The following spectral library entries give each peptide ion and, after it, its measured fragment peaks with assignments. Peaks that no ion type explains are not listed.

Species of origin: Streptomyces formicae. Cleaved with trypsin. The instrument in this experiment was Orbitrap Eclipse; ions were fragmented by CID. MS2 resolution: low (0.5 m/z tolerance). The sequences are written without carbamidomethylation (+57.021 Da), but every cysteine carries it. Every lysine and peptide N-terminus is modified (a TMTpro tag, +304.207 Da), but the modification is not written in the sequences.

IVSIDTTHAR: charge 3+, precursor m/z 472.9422
[
MZ 293.14 height 37.8 ion y5++
MZ 350.62 height 35.7 ion y6++
MZ 383.23 height 35.5 ion y3
MZ 407.20 height 78.2 ion y7++
MZ 418.34 height 43.3 ion b1
MZ 450.68 height 54.9 ion y8++
MZ 484.22 height 42.1 ion y4
MZ 517.35 height 58.7 ion b2
MZ 585.35 height 48.3 ion y5
MZ 586.38 height 94.8 ion b8++ or b3-H2O
MZ 604.42 height 96.3 ion b3
MZ 605.29 height 25.6 ion b3 13C
MZ 700.34 height 100.0 ion y6
MZ 701.35 height 26.2 ion y6 13C
MZ 832.45 height 21.8 ion b5
]
Estimated probability: 0.99

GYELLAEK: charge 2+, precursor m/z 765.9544
[
MZ 451.25 height 100.0 ion y1
MZ 525.25 height 24.7 ion b2
MZ 580.29 height 58.7 ion y2
MZ 651.41 height 88.8 ion y3
MZ 654.32 height 83.9 ion b3
MZ 756.91 height 79.3 ion prec-H2O++
MZ 877.56 height 38.3 ion y5
MZ 880.53 height 84.0 ion b5
MZ 951.56 height 83.5 ion b6
MZ 1006.57 height 19.8 ion y6
MZ 1080.53 height 66.4 ion b7
MZ 1081.57 height 14.5 ion b7 13C
]
Estimated probability: 0.99

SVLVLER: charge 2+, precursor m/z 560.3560
[
MZ 175.02 height 22.3 ion y1
MZ 287.11 height 9.8 ion y2-NH3
MZ 392.30 height 8.1 ion b1
MZ 400.19 height 18.1 ion y3-NH3
MZ 491.34 height 10.0 ion b2
MZ 516.33 height 8.3 ion y4
MZ 551.33 height 44.8 ion prec-H2O++
MZ 604.37 height 30.6 ion b3
MZ 629.39 height 8.4 ion y5
MZ 703.50 height 71.9 ion b4
MZ 728.37 height 10.2 ion y6
MZ 816.61 height 36.9 ion b5
MZ 917.55 height 6.9 ion a6
MZ 945.62 height 100.0 ion b6
MZ 946.61 height 9.2 ion b6 13C
]
Estimated probability: 0.99

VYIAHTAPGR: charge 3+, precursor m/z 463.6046
[
MZ 310.67 height 8.9 ion y6-H2O++
MZ 319.61 height 5.8 ion y6++
MZ 329.20 height 4.2 ion y3
MZ 355.19 height 2.6 ion y7++
MZ 400.35 height 5.0 ion y4
MZ 404.17 height 8.7 ion b1
MZ 444.74 height 10.1 ion b5++
MZ 457.65 height 100.0 ion prec-H2O+++
MZ 495.31 height 7.8 ion b6++
MZ 501.23 height 14.5 ion y5
MZ 530.86 height 3.5 ion b7++
MZ 567.33 height 6.2 ion b2
MZ 638.34 height 6.4 ion y6
MZ 680.43 height 7.2 ion b3
MZ 751.45 height 14.4 ion b4
MZ 752.43 height 4.9 ion b4 13C
]
Estimated probability: 0.99